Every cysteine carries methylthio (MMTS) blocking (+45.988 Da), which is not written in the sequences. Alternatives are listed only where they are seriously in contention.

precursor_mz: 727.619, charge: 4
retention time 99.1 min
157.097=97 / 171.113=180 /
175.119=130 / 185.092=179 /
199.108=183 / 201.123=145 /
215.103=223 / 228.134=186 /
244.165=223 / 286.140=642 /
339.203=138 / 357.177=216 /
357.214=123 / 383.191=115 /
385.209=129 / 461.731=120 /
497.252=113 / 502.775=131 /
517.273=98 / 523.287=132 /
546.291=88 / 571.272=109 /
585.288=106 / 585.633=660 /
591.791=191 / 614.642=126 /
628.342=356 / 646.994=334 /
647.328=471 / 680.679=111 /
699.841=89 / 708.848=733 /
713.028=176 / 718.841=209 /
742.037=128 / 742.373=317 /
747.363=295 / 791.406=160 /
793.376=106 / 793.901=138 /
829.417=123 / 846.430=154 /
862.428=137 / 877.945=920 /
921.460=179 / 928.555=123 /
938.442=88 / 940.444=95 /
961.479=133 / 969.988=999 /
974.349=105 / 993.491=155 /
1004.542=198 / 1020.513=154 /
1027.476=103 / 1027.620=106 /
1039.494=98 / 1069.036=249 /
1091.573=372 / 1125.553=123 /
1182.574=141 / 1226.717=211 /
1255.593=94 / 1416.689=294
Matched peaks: 969.99 y19++, 877.95 y17++, 708.85 y13++, 585.63 y17+++, 286.14 b3, 647.33 y19+++ iso1, 646.99 y19+++, 742.37 y22+++ iso1, 1416.69 y13, 1069.04 y21++, 215.10 b2, 357.18 internal-DAVA, 591.79 y11++, 199.11 internal-PT, 171.11 internal-AV, 185.09 internal-SP, 921.46 y18++, 713.03 y21+++, 1020.51 y20++, 201.12 internal-LS, 1182.57 y11, 793.90 y15++, 339.20 internal-PAGI, 961.48 y19-NH3++, 523.29 internal-PSPAGI, 175.12 y1, 385.21 b4, 742.04 y22+++, 614.64 y18+++, 357.21 a4, 1125.55 y10, 383.19 internal-SPTP, 680.68 y20+++, 571.27 b6, 157.10 internal-SP-CO
Matches: {"VDAVADLSPTPSPAGIPHGPQAAGNHFQR": "secure"}
Modifications: none
Chemical formula: C127H195N39O40
Calculated mass: 2906.4424 Da
Matched intensity: 68%
Bond coverage: 15 of 28
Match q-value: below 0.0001
Protein: AT-rich interactive domain-containing protein 2 (Arid2, E9Q7E2)
Protein positions: 624-652
Precursor neutral mass: 2906.447 Da
Order not shown by the fragments: V1-D2, A5-D6, P13-A14, G15-I16, P17-H18, P20-Q28

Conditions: In terms of species, the sample is from Mus musculus. The study asks how Fgf/Erk signalling inhibition in mouse trophoblast stem cells turns the repressor Erf into a partner of the NCoR1/2 co-repressor complex to drive differentiation. Flag-tagged Erf or Tbl1x was pulled down from nuclear extracts of PD0325901-treated cells and interactors were identified by mass spectrometry. These two runs are Tbl1x-3xFlag pull-downs after PD treatment. Experimental condition: strain: TSGFP trophoblast stem cell line; material: trophoblast stem cells; genotype: Tbl1x-3xFlag overexpression; treatment: PD0325901; dose: 3 µM; extract: anti-FLAG co-immunoprecipitation of nuclear extract, on-bead digest; method: Orbitrap Fusion Lumos. The proteins underwent trypsin digestion. Fragmentation was carried out by HCD.